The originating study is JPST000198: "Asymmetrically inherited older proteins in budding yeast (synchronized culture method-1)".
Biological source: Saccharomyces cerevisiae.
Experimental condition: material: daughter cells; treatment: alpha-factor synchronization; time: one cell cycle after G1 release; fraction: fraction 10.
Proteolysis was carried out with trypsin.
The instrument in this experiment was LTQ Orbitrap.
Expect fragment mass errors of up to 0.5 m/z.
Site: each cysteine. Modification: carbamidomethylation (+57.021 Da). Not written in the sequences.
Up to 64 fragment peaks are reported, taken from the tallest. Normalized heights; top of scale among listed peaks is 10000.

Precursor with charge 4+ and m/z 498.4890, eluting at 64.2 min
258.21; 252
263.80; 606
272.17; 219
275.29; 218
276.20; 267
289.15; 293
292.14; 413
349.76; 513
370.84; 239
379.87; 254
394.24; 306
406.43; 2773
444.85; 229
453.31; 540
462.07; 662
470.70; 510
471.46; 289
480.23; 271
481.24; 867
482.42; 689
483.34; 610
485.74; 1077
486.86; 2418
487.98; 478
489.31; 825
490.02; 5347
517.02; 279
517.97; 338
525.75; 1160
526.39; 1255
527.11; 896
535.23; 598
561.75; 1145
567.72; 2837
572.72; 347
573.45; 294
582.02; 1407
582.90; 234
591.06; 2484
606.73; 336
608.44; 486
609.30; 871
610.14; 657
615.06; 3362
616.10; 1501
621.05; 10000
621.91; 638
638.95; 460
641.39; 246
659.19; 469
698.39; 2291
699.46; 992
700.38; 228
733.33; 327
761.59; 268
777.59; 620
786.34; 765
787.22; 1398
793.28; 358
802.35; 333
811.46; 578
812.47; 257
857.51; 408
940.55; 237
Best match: MCKPGTTFQELGDHIEK (99%)
Molecular formula: C85H135N23O28S2
Mass error: -1.0 ppm
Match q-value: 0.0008
Source protein: Methionine aminopeptidase 1 (MAP1, Q01662)
Residues whose order the peaks leave open: P4-T7, F8-Q9, H14-I15, E16-K17
Annotated peaks: 276.20: y2, 292.14: b2, 406.43: y7++, 470.70: y8++, 489.31: a4, 526.39: y4 or b9++, 582.02: b10-H2O++, 591.06: b10++, 608.44: y10++, 621.05: y16+++, 641.39: y5, 698.39: y6, 699.46: y6 isotope, 733.33: b13++, 786.34: y14++, 811.46: y7, 812.47: y7 isotope, 940.55: y8